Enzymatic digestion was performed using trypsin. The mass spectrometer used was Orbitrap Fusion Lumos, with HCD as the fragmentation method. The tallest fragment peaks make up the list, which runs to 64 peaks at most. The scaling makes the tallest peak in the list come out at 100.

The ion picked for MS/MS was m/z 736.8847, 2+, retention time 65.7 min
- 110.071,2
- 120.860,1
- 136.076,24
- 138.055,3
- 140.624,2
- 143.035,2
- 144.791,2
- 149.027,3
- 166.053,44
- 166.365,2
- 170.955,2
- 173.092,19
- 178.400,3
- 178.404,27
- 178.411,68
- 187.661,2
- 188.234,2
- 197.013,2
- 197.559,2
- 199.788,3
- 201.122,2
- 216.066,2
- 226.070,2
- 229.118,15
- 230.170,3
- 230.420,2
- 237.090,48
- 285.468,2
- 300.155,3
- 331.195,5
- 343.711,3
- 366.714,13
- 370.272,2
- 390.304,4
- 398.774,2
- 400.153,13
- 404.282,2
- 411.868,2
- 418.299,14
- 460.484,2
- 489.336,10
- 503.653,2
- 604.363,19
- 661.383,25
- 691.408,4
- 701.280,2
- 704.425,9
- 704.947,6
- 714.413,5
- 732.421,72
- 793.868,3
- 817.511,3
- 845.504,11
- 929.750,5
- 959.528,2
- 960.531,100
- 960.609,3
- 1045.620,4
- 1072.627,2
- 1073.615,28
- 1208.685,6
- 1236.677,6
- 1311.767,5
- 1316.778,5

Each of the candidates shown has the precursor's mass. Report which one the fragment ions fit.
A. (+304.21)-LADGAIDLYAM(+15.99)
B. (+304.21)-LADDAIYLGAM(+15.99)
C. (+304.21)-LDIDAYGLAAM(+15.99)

Candidate A: (+304.21)-LADGAIDLYAM(+15.99).

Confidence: 99%
Fragment annotation: y1 (166.053), y2 (237.090), y3 (400.153), b1 (418.299), b2 (489.336), b3 (604.363), b4 (661.383), b5 (732.421), b6 (845.504), b7 (960.531), b8 (1073.615), b9 (1236.677), y2-64 (173.092), b5-18 (714.413), a1 (390.304), a5 (704.425), a6 (817.511), a8 (1045.620), a9 (1208.685), int(ID-28) (201.122), int(ID) (229.118), int(AID) (300.155), immonium Y (136.076)